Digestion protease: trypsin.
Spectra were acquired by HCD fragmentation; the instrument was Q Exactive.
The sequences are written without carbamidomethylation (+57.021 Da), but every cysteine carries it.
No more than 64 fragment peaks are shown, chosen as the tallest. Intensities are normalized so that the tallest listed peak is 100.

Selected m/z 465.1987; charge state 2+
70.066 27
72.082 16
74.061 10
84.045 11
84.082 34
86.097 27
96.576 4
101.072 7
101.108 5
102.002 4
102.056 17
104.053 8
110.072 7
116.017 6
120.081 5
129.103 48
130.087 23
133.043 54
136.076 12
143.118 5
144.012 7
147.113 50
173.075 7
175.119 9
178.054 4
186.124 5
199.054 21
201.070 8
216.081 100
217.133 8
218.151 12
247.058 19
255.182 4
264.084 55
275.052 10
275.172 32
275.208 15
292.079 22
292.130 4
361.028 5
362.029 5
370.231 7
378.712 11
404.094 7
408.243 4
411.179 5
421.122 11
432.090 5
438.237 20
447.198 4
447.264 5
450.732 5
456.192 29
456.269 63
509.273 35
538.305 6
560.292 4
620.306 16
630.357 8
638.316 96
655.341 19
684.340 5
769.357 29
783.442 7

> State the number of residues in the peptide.
Peptide length = 8 residues.

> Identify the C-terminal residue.
Lysine, written K.

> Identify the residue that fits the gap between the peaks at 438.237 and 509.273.
The peaks are 71.036 apart, matching alanine (A) with residue mass 71.037.

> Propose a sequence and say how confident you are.
1. CMEAYGAK: confident

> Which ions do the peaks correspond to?
imm E-H2O (84.045); imm K-NH3 (84.082); imm K (101.108); imm E (102.056); imm M (104.053); y1-H2O (129.103); y1-NH3 (130.087); a1 (133.043); imm Y (136.076); y1 (147.113); y2 (218.151); a2 (264.084); y3 (275.172); b2 (292.079); int AYG (292.130); b3 (421.122); y4 (438.237); precursor-H2O++ (456.192); y5 (509.273); y6-H2O (620.306); y6 (638.316); y7 (769.357)

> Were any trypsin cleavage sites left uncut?
Missed sites: 0.

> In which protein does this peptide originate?
NADH dehydrogenase [ubiquinone] iron-sulfur protein 5 (nduf-5, Q9N3D9), residues 47 to 54.